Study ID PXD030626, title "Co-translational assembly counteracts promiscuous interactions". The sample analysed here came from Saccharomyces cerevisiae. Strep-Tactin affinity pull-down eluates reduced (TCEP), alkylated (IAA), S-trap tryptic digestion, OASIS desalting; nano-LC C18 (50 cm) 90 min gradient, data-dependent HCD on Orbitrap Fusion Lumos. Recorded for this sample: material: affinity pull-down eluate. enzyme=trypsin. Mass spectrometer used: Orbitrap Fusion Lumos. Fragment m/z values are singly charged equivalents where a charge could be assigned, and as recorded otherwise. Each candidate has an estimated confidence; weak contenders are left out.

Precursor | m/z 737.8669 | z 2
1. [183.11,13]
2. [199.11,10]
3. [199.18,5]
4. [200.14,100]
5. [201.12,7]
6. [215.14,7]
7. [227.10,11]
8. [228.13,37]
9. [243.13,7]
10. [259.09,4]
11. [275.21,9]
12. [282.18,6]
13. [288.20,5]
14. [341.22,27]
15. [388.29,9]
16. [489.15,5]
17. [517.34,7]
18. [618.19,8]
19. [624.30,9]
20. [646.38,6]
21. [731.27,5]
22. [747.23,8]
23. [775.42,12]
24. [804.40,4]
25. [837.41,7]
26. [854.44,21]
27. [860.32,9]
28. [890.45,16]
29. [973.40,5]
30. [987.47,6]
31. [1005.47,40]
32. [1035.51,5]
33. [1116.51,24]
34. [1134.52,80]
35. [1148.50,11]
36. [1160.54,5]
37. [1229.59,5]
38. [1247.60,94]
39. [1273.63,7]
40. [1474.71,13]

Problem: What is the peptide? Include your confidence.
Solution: NLLEDDEEELKK
Confidence in the match: 0.99

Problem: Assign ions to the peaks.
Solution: [(275.21, "y2"), (388.29, "y3"), (517.34, "y4"), (646.38, "y5"), (775.42, "y6"), (890.45, "y7"), (1005.47, "y8"), (1134.52, "y9"), (1247.60, "y10"), (624.30, "y10^2"), (228.13, "b2"), (341.22, "b3"), (987.47, "y8-H2O"), (1116.51, "y9-H2O"), (1229.59, "y10-H2O"), (200.14, "a2"), (215.14, "internal-LE-CO"), (243.13, "internal-LE"), (259.09, "internal-EE"), (489.15, "internal-EDDE")]